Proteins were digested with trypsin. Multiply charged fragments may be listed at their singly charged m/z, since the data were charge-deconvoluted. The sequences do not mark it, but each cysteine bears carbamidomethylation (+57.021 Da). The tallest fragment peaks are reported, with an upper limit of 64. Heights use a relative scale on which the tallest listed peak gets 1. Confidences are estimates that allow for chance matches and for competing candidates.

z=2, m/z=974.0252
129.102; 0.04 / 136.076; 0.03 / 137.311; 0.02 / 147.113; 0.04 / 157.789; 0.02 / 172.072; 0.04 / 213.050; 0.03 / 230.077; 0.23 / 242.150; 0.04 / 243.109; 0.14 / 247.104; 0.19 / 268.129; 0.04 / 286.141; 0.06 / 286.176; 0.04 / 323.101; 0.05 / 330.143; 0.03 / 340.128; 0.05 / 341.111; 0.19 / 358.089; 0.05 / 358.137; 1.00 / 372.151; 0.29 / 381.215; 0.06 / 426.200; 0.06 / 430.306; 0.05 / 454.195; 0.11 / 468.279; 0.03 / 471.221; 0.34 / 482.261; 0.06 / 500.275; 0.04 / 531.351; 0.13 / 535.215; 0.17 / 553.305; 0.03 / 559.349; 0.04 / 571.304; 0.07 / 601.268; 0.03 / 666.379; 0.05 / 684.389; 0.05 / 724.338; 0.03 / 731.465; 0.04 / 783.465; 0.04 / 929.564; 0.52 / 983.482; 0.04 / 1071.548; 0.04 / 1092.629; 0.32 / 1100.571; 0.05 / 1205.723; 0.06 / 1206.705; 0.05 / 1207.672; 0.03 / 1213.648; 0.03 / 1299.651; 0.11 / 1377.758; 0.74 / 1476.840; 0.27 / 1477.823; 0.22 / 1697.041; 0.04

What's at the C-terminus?
Lysine, written K.

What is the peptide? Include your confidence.
DNQIVGDLYPTSITALVK 99%

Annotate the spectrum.
129.102 y1-H2O; 136.076 Imm-Y; 147.113 y1; 213.050 b2-NH3; 230.077 b2; 242.150 int(QI); 243.109 int(NQ); 286.141 int(GDL); 286.176 int(ITA); 330.143 a3; 340.128 b3-H2O; 341.111 b3-NH3; 358.137 b3; 430.306 y4; 454.195 b4-NH3; 471.221 b4; 500.275 int(PTSIT); 531.351 y5; 724.338 b7-H2O; 731.465 y7; 929.564 y9; 1092.629 y10; 1205.723 y11; 1377.758 y13; 1476.840 y14

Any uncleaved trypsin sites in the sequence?
None were missed.

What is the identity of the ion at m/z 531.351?
The peak at m/z 531.351 comes from y5, that is, the last 5 residues (TALVK), charge 1+.

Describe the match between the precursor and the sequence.
Taking 974.0253 as the calculated m/z, the error equals -0.1 ppm.

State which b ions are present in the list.
b2, b3 and b4.